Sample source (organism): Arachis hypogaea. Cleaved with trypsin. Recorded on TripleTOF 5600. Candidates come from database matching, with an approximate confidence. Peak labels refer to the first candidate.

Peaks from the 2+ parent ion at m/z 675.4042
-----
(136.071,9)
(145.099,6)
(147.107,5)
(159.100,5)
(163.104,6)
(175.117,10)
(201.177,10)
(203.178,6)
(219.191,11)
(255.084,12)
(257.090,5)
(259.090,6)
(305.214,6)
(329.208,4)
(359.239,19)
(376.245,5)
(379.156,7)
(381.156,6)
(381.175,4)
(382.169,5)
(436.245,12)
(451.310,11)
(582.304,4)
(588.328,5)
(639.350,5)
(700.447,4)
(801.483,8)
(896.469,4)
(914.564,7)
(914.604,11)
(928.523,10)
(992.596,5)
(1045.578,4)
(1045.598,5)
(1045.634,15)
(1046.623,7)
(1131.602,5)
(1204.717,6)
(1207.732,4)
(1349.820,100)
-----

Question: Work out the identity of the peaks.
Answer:
y1: 175.117
y3: 359.239
y6: 700.447
y7: 801.483
y8: 914.564
b1: 436.245
cleaved tag: 305.214

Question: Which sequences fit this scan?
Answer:
1) [iTRAQ8plex]-MITIIDLAR (high, 99%)

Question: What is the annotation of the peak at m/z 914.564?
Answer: m/z 914.564: y8, the last 8 residues (ITIIDLAR), charge 1+.

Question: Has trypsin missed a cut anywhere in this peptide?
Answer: No missed sites.

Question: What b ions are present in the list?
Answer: b1.

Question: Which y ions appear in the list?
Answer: y1, y3, y6, y7 and y8.